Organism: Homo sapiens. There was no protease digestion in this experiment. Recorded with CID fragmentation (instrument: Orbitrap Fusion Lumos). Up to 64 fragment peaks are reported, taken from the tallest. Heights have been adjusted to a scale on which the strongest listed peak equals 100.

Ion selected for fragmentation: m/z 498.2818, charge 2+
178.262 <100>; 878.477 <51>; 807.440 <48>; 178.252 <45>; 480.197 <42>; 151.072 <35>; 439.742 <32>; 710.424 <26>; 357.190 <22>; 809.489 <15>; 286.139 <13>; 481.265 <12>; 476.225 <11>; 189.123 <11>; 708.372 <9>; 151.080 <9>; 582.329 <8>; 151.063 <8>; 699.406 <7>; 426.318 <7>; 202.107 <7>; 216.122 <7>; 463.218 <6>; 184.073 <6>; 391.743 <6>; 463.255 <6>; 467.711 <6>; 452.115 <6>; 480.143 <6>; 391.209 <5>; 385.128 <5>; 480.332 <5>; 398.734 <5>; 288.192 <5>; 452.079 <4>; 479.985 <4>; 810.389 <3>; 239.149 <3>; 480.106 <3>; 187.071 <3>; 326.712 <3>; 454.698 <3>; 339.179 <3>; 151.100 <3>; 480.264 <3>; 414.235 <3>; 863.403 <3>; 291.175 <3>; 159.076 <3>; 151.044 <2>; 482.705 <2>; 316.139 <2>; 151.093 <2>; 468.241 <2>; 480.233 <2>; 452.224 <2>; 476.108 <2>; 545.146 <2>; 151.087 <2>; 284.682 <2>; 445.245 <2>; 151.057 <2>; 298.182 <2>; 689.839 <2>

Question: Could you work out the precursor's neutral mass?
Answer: 994.549 Da = 2 × (m/z − 1.00728).

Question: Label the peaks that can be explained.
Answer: 878.477 [b8], 807.440 [b7], 439.742 [b8++], 710.424 [y6], 809.489 [y7], 286.139 [b3], 189.123 [y2], 708.372 [b6], 582.329 [y5], 288.192 [y3], 187.071 [b2], 414.235 [b4], 159.076 [a2]

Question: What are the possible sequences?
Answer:
1. DAVKFFVAV	high, 99%

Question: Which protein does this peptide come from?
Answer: C-Jun-amino-terminal kinase-interacting protein 4 (SPAG9, O60271), residues 1224 to 1232.

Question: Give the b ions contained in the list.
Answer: b2, b3, b4, b6, b7 and b8.

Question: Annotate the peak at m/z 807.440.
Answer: Peak at m/z 807.440, assigned b7: the first 7 residues (DAVKFFV), charge 1+.

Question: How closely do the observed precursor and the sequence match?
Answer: With a calculated m/z of 498.2817, the error comes to +0.3 ppm.